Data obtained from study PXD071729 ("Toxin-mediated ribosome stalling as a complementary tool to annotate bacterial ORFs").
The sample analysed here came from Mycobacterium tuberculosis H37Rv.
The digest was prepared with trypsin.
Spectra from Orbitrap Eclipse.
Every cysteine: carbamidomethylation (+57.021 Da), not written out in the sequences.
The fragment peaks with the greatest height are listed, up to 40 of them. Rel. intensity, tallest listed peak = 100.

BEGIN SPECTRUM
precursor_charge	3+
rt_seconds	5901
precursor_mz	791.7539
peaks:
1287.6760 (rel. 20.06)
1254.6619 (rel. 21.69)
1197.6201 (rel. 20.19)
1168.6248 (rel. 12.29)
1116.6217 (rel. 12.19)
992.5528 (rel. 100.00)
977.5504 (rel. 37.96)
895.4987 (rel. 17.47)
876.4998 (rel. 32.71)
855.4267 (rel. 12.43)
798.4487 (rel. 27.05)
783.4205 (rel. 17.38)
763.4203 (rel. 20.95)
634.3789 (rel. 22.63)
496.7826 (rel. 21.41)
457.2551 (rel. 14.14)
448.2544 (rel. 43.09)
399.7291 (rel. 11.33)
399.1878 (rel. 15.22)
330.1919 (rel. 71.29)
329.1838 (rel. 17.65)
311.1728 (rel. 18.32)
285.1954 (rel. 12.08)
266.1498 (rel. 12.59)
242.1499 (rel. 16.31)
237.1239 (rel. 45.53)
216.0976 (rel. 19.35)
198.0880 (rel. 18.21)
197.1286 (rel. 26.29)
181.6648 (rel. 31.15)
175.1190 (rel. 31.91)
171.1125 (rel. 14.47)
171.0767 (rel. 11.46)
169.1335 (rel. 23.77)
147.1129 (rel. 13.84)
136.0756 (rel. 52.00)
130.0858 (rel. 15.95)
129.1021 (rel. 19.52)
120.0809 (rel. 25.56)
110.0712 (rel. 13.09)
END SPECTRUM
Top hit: VAAAAYETAYGLTVPPPVIAENR
Posterior probability: 90%
Modifications: none | Intensity explained: 36% | Backbone bonds with an ion: 7 of 22 | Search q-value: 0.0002 | Neutral mass: 2372.240 Da | Residues whose order the peaks leave open: V1-A2, A4-A9, Y10-V14, P17-N22
Matched peaks:
175.12  y1
798.45  y7
399.73  y7++
895.50  y8
448.25  y8++
992.55  y9
496.78  y9++
763.42  y14++
171.11  b2
242.15  b3
136.08  Imm-Y